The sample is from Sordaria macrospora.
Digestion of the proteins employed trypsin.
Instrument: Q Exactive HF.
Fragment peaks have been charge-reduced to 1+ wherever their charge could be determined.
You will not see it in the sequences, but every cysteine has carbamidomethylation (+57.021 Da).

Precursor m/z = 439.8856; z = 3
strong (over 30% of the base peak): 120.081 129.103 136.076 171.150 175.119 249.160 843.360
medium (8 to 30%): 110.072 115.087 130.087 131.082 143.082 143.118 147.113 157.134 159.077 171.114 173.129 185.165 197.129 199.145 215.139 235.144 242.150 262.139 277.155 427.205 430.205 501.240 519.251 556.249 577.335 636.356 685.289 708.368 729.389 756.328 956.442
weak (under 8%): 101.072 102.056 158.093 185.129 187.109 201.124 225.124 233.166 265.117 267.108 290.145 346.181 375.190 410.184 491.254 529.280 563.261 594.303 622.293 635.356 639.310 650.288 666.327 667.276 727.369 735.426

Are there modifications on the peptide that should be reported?
Modifications to report: none.

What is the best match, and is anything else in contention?
VVYLSAEEHDR (prob. 0.99)

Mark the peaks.
imm E at 102.056, imm H at 110.072, internal-SA-CO at 131.082, imm Y at 136.076, y1-NH3 at 158.093, internal-SA at 159.077, a2 at 171.150, internal-LS-CO at 173.129, y1 at 175.119, b2 at 199.145, internal-LS at 201.124, internal-YL-CO at 249.160, internal-EH at 267.108, internal-YL at 277.155, y2 at 290.145, y3-NH3 at 410.184, y3 at 427.205, y4 at 556.249, b10-H2O++ at 563.261, y5-H2O at 667.276, y5 at 685.289, y6 at 756.328, y7 at 843.360, y8 at 956.442

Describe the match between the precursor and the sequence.
Calculated m/z: 439.8860; error: -0.8 ppm.

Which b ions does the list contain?
b2.